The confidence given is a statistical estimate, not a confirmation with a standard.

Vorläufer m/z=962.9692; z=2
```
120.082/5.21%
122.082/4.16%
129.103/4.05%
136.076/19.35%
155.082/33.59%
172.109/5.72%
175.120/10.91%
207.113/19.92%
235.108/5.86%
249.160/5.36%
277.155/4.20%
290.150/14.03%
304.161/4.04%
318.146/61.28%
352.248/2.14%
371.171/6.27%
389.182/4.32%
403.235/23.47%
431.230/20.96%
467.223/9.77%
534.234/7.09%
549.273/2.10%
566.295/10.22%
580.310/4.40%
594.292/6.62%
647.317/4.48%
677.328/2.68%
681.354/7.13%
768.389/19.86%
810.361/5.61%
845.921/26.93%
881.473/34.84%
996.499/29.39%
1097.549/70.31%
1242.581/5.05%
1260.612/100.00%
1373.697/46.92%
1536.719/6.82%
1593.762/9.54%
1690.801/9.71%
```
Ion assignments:
175.12 y1
304.16 y2
467.22 y3
580.31 y4
681.35 y5
768.39 y6
881.47 y7
996.50 y8
1097.55 y9
549.27 y9 2+
1260.61 y10
1373.70 y11
845.92 y14 2+
235.11 b2
389.18 b4
371.17 b4-H2O
534.23 b5-H2O
647.32 b6-H2O
207.11 a2
155.08 internal PG
249.16 internal YL-CO
277.16 internal YL
318.15 internal PGY
431.23 internal PGYL
594.29 internal PGYLY
120.08 Imm-F
136.08 Imm-Y
Peptide matches: {"SFPGYLYTDLSTIYER": "confident"}
Precursor error: -0.8 ppm
Precursor neutral mass: 1923.924 Da

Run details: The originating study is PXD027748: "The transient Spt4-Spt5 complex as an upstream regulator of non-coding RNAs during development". The sample derives from Paramecium tetraurelia. Sample conditions: material: whole-cell extract; time: beginning of sexual cycle (meiosis); medium: WGP medium, then starved; extract: anti-FLAG immunoprecipitate. Enzyme used for proteolysis: trypsin. MS used: Q Exactive.